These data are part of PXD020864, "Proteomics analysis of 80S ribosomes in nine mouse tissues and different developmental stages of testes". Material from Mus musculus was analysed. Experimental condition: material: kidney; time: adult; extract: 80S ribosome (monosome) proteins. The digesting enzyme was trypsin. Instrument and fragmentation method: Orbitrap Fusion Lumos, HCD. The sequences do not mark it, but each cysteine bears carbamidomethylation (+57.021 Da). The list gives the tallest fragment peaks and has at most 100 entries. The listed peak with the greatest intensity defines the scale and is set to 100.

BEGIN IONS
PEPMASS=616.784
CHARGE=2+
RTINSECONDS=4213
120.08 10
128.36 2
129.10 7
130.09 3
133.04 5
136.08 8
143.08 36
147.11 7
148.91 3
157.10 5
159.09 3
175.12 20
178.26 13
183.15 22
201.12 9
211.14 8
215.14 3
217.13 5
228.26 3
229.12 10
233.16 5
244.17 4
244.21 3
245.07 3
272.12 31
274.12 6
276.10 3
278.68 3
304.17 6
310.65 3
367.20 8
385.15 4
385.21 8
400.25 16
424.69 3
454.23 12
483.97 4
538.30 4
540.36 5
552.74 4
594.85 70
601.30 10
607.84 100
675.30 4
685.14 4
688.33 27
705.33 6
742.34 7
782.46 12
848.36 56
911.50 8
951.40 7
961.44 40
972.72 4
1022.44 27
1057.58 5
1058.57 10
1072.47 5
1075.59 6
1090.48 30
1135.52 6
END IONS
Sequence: (carb)-VELCSFSGYK
How sure: 80%
Precursor neutral mass: 1231.553 Da
Labelled peaks: {"F immonium": 120.08, "y1-H2O": 129.10, "y1-NH3": 130.09, "C(cam) immonium": 133.04, "Y immonium": 136.08, "b1": 143.08, "y1": 147.11, "b2": 272.12, "y3": 367.20, "b3": 385.21, "y7 2+": 424.69, "y4": 454.23, "y5": 601.30, "y6": 688.33, "y7": 848.36, "y8": 961.44, "y9-H2O": 1072.47, "y9": 1090.48}